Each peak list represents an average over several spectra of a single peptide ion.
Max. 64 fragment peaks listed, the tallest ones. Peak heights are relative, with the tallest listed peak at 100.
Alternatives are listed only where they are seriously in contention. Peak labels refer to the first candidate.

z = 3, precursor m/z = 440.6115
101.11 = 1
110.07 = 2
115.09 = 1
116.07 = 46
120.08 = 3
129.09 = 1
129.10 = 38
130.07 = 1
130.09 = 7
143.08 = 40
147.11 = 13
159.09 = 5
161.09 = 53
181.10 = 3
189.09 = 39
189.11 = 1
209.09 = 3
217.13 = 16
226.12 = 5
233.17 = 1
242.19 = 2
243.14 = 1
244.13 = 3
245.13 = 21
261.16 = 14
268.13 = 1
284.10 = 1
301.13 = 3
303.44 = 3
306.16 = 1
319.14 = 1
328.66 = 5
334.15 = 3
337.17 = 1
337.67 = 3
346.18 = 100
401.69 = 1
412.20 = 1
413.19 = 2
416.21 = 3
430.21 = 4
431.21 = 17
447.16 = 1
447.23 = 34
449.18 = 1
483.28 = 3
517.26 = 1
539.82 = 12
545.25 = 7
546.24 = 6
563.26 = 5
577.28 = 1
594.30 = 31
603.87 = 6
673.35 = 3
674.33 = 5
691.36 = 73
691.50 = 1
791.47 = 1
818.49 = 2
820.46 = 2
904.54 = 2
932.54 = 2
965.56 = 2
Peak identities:
y1 +K	147.11
y7	818.49
y8 +F	965.56
y8++	483.28
y9++ +L	539.82
y10++ +K	603.87
b2 +IK	242.19
y1-H2O	129.10
y1-NH3	130.09
imm. K	101.11
imm. F	120.08
Proposed peptide: IKLFYRPAAIK (very likely)
Mods: none; Elemental formula: C65H106N16O13

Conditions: The sample under study is from Escherichia coli. The fragments were produced by HCD.